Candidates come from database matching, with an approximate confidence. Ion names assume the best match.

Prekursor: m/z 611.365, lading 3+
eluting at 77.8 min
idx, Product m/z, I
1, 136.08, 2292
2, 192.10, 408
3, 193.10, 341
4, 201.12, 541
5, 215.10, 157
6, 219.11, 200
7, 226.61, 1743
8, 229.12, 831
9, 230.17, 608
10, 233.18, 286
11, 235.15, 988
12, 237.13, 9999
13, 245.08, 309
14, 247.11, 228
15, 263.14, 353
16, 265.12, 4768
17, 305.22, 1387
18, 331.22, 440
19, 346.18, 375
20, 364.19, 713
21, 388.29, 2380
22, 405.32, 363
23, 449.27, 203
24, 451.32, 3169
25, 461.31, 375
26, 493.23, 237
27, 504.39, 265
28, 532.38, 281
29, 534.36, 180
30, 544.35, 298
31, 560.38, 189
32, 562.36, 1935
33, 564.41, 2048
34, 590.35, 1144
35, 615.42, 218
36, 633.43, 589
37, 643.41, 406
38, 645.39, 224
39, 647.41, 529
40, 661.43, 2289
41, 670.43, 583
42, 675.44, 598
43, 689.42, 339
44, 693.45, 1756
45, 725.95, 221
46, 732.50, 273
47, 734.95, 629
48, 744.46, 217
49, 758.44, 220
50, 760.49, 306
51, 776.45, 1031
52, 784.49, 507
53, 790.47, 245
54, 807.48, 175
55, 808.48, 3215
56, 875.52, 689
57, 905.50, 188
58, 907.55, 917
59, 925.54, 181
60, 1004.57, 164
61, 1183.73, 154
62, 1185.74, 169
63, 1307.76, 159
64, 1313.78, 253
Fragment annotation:
136.08	Imm-Y
331.22	b3++
451.32	y1
461.31	b1
534.36	a2
544.35	b2-H2O
562.36	b2
633.43	a3
643.41	b3-H2O
661.43	b3
Plausible peptides:
1. (tmtpro)-RTVYQMALNK(tmtpro) (confidence 80%)
Observed mass: 1831.073 Da

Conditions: Sampled organism(s): Mus musculus. The study examines how protein solubility changes in mouse neocortex during aging, profiling the insoluble proteome (insolubilome) as a readout of proteostasis. Neocortex tissue fractions from mice of different ages were labelled with 18-plex TMT, pooled and fractionated, so every run contains all conditions. Recorded for this sample: run type: fraction series; material: neocortex; fraction: basic pH fraction 54. For digestion, trypsin was used. MS instrument: Orbitrap Exploris 480 | fragmentation: HCD.